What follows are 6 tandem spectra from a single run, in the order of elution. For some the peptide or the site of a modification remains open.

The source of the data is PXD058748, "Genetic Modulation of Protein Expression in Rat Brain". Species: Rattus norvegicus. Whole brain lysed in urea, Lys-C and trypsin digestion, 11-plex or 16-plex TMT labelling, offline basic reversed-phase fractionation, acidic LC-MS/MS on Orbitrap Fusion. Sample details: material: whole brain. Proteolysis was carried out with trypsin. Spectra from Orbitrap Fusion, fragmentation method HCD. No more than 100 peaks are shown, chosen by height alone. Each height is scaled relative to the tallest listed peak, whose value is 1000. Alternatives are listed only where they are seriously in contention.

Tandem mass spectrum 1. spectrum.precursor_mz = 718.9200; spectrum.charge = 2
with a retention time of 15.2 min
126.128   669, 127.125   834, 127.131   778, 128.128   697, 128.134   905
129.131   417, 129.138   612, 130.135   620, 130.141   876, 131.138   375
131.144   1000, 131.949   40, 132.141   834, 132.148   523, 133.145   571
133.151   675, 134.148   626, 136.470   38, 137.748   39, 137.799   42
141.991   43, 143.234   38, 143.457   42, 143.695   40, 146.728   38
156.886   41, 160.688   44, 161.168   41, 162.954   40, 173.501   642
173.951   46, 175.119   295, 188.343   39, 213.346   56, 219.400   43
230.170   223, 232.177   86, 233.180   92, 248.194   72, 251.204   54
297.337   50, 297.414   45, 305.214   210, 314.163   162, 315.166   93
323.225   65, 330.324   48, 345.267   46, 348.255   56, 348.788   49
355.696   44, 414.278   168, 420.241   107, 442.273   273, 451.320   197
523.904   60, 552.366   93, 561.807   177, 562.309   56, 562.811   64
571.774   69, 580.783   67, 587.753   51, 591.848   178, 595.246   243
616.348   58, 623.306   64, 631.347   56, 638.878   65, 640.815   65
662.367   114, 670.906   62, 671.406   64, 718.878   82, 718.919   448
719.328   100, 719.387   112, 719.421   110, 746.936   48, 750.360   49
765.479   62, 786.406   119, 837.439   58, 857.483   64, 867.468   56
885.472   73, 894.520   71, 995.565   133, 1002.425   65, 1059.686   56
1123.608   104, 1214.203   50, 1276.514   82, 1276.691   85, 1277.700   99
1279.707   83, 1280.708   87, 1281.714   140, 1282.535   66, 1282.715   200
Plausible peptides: {"[+304.2071]-HTENVTK[+304.2071]": "85%"}
Fragment ions: 131.144 [reporter], 128.134 [reporter], 130.141 [reporter], 127.125 [reporter], 132.141 [reporter], 127.131 [reporter], 128.128 [reporter], 133.151 [reporter], 126.128 [reporter], 134.148 [reporter], 130.135 [reporter], 129.138 [reporter], 133.145 [reporter], 132.148 [reporter], 718.919 [p++], 129.131 [reporter], 131.138 [reporter], 442.273 [b_1+], 305.214 [tag ion], 451.320 [y_1+], 414.278 [a_1+], 995.565 [y_6+], 786.406 [b_4+], 719.421 [p++ isotope], 552.366 [y_2+], 885.472 [b_5+], 894.520 [y_5+], 857.483 [a_5+], 765.479 [y_4+], 867.468 [b_5-H2O+]

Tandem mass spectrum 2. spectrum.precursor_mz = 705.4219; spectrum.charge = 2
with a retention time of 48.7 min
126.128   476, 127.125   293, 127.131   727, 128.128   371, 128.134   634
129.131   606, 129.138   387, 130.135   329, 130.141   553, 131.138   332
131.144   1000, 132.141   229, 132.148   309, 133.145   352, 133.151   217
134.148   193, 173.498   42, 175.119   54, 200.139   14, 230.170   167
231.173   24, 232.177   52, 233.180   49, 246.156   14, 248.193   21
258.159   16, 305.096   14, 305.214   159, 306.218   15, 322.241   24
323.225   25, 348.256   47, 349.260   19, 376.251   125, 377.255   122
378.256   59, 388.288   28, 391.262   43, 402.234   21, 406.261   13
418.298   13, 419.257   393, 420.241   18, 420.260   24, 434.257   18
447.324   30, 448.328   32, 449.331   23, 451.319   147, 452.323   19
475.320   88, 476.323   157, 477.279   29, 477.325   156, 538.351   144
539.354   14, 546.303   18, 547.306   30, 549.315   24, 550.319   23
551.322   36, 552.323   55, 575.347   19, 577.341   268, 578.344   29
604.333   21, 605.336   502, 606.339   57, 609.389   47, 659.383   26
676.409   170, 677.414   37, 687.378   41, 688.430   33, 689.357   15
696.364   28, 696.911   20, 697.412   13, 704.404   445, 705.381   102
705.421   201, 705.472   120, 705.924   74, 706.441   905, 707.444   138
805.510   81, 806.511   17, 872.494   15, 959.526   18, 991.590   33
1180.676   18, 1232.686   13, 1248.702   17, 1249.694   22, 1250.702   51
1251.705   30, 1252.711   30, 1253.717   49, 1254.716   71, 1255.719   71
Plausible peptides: {"[+304.2071]-NWVPASK[+304.2071]": "85%"}
Fragment ions: 131.144 [reporter], 127.131 [reporter], 128.134 [reporter], 129.131 [reporter], 130.141 [reporter], 605.336 [b_2+], 126.128 [reporter], 419.257 [b_1+], 129.138 [reporter], 128.128 [reporter], 133.145 [reporter], 131.138 [reporter], 130.135 [reporter], 132.148 [reporter], 127.125 [reporter], 577.341 [a_2+], 132.141 [reporter], 133.151 [reporter], 705.421 [p++], 134.148 [reporter], 676.409 [a_3+], 305.214 [tag ion], 451.319 [y_1+], 538.351 [y_2+], 805.510 [y_5+], 705.924 [p++ isotope], 606.339 [b_2+ isotope], 609.389 [y_3+], 391.262 [a_1+], 687.378 [b_3-NH3+], 677.414 [a_3+ isotope], 688.430 [y_4-H2O+], 991.590 [y_6+], 578.344 [a_2+ isotope], 420.260 [b_1+ isotope], 696.911 [p-NH3++], 452.323 [y_1+ isotope], 959.526 [b_6+], 806.511 [y_5+ isotope], 872.494 [b_5+], 306.218 [tag ion isotope], 539.354 [y_2+ isotope], 697.412 [p-NH3++ isotope]

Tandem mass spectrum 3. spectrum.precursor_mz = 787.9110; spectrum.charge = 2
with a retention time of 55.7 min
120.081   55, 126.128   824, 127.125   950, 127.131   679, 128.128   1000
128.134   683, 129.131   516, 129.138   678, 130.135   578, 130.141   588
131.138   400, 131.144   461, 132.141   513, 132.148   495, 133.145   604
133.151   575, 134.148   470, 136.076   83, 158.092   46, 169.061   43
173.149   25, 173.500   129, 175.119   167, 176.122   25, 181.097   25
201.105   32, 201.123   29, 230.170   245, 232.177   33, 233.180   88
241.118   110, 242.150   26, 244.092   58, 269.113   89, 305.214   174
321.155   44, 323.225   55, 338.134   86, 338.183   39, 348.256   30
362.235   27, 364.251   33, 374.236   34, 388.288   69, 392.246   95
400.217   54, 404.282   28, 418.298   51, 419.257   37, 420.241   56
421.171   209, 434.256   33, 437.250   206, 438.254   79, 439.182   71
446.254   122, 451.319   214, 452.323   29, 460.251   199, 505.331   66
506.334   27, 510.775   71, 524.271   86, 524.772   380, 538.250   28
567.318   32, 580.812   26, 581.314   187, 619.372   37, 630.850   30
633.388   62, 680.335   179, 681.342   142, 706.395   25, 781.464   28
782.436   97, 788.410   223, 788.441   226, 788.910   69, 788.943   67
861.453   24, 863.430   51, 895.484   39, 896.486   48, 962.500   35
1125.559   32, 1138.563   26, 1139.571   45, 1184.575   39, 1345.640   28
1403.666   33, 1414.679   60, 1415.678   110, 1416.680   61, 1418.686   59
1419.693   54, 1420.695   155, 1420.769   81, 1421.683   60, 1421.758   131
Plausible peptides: {"[+304.2071]-SLQFDQDVYR": "85%"}
Fragment ions: 128.128 [reporter], 127.125 [reporter], 126.128 [reporter], 128.134 [reporter], 127.131 [reporter], 129.138 [reporter], 133.145 [reporter], 130.141 [reporter], 130.135 [reporter], 133.151 [reporter], 129.131 [reporter], 132.141 [reporter], 132.148 [reporter], 134.148 [reporter], 131.144 [reporter], 131.138 [reporter], 437.250 [y_3+], 680.335 [y_5+], 305.214 [tag ion], 175.119 [y_1+], 681.342 [y_5+ isotope], 392.246 [b_1+], 136.076 [imm(Y)], 438.254 [y_3+ isotope], 505.331 [b_2+], 633.388 [b_3+], 120.081 [imm(F)], 158.092 [y_1-NH3+], 321.155 [y_2-NH3+], 338.183 [y_2+], 895.484 [b_5+], 364.251 [a_1+], 506.334 [b_2+ isotope], 1138.563 [b_7+], 176.122 [y_1+ isotope]

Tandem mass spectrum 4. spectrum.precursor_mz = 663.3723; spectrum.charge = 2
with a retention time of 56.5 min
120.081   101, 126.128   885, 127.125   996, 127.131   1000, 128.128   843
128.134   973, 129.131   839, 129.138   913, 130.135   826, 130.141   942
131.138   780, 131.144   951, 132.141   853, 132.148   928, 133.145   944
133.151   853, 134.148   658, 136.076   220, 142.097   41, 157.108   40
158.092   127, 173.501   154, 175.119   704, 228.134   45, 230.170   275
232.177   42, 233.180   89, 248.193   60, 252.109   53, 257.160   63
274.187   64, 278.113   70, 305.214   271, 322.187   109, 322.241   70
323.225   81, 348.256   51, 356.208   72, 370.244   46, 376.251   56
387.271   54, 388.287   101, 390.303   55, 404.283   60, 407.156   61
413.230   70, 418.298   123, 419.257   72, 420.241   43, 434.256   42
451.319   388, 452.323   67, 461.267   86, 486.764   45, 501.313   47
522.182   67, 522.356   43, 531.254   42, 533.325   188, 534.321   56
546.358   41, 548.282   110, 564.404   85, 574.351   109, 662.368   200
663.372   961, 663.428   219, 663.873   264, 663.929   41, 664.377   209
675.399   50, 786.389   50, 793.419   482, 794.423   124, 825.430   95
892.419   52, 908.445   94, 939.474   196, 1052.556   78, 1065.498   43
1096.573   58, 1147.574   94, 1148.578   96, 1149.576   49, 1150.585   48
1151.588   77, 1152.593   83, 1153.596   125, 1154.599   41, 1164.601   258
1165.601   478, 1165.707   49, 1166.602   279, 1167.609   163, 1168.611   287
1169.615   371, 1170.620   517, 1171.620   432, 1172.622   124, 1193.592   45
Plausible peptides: {"[+304.2071]-LDYENIVR": "40%", "[+304.2071]-LYDENIVR": "25%"}
These differ by one swap of neighbours.
Fragment ions (first sequence): 127.131 [reporter], 127.125 [reporter], 128.134 [reporter], 663.372 [p++], 131.144 [reporter], 133.145 [reporter], 130.141 [reporter], 132.148 [reporter], 129.138 [reporter], 126.128 [reporter], 133.151 [reporter], 132.141 [reporter], 128.128 [reporter], 129.131 [reporter], 130.135 [reporter], 131.138 [reporter], 175.119 [y_1+], 134.148 [reporter], 793.419 [y_6+], 305.214 [tag ion], 663.873 [p++ isotope], 136.076 [imm(Y)], 664.377 [p++ 2nd isotope], 939.474 [b_5+], 533.325 [b_2+], 158.092 [y_1-NH3+], 794.423 [y_6+ isotope], 418.298 [b_1+], 825.430 [b_4+], 908.445 [y_7+], 1052.556 [b_6+], 522.182 [internal DYEN], 274.187 [y_2+], 257.160 [y_2-NH3+], 407.156 [internal YEN], 390.303 [a_1+], 387.271 [y_3+], 501.313 [y_4+], 370.244 [y_3-NH3+], 157.108 [y_1-H2O+]

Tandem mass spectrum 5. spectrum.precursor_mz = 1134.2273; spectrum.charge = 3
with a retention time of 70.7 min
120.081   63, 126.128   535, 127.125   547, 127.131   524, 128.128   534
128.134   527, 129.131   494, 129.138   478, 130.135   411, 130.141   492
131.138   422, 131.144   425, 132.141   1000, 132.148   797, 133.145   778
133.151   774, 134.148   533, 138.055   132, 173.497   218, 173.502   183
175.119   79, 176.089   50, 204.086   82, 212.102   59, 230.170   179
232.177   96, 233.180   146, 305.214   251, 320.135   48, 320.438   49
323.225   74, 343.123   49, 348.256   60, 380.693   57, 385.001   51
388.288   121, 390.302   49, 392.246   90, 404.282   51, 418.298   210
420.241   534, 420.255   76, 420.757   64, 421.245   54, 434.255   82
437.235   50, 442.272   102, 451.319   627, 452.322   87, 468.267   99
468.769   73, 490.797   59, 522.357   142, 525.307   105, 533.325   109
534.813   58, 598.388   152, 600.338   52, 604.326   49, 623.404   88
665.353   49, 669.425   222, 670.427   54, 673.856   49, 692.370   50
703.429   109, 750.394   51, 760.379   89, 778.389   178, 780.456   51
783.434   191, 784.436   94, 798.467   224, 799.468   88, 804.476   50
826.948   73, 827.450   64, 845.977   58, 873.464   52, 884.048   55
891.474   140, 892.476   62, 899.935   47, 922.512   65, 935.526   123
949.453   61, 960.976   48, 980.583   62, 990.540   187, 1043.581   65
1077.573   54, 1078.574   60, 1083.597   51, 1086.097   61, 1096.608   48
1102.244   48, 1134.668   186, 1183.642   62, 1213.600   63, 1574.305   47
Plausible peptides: {"[+304.2071]-DPSSSIVSTTGSGDTEQTYTFHEAFK[+304.2071]": "99%"}
Fragment ions: 132.141 [reporter], 132.148 [reporter], 133.145 [reporter], 133.151 [reporter], 451.319 [y_1+], 127.125 [reporter], 126.128 [reporter], 128.128 [reporter], 420.241 [b_1+], 134.148 [reporter], 128.134 [reporter], 127.131 [reporter], 129.131 [reporter], 130.141 [reporter], 129.138 [reporter], 131.144 [reporter], 131.138 [reporter], 130.135 [reporter], 305.214 [tag ion], 798.467 [y_4+], 669.425 [y_3+], 990.540 [b_7+], 778.389 [b_5+], 598.388 [y_2+], 891.474 [b_6+], 935.526 [y_5+], 468.267 [y_5++], 392.246 [a_1+], 760.379 [b_5-H2O+], 799.468 [y_4+ isotope], 452.322 [y_1+ isotope], 468.769 [y_5++ isotope], 120.081 [imm(F)], 892.476 [b_6+ isotope], 1183.642 [y_7+], 1078.574 [b_8+ isotope], 1077.573 [b_8+], 670.427 [y_3+ isotope], 421.245 [b_1+ isotope], 873.464 [b_6-H2O+], 780.456 [y_4-H2O+], 750.394 [a_5+], 604.326 [b_3+], 673.856 [y_8++], 960.976 [y_13++]

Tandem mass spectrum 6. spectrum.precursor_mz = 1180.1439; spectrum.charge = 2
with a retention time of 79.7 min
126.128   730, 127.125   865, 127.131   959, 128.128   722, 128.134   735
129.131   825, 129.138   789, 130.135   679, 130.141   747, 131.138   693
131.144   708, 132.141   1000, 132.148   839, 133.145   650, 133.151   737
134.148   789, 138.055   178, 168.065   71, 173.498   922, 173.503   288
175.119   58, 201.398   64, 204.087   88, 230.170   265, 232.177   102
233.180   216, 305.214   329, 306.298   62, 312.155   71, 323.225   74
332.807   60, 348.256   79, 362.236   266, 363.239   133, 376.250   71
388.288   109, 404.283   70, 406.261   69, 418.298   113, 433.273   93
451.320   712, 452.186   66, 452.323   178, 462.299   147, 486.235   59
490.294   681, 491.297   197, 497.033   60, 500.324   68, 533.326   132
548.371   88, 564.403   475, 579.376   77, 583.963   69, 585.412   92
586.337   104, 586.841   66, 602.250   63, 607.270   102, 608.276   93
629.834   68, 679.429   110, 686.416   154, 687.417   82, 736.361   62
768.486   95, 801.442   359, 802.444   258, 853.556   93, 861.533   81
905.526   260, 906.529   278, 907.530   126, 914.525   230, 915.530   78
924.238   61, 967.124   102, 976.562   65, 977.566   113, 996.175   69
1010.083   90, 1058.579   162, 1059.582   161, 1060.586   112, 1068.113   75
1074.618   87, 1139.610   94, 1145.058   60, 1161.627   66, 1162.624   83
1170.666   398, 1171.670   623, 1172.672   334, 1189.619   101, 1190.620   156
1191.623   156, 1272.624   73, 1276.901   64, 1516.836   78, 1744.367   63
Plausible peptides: {"[+304.2071]-GQPVDLSGMPPAPEDLK[+304.2071]": "99%"}
Fragment ions: 132.141 [reporter], 127.131 [reporter], 127.125 [reporter], 132.148 [reporter], 129.131 [reporter], 129.138 [reporter], 134.148 [reporter], 130.141 [reporter], 133.151 [reporter], 128.134 [reporter], 126.128 [reporter], 128.128 [reporter], 451.320 [y_1+], 131.144 [reporter], 131.138 [reporter], 490.294 [b_2+], 130.135 [reporter], 133.145 [reporter], 564.403 [y_2+], 1170.666 [y_8+], 801.442 [b_5+], 305.214 [tag ion], 906.529 [y_5+ isotope], 362.236 [b_1+], 905.526 [y_5+], 802.444 [b_5+ isotope], 914.525 [b_6+], 491.297 [b_2+ isotope], 452.323 [y_1+ isotope], 1058.579 [b_8+], 1059.582 [b_8+ isotope], 686.416 [b_4+], 462.299 [a_2+], 363.239 [b_1+ isotope], 907.530 [y_5+ 2nd isotope], 1060.586 [b_8+ 2nd isotope], 679.429 [y_3+], 607.270 [internal PPAPED], 1189.619 [b_9+], 1162.624 [a_9+ isotope], 687.417 [b_4+ isotope], 915.530 [b_6+ isotope], 312.155 [internal PVD], 1161.627 [a_9+], 976.562 [y_6+]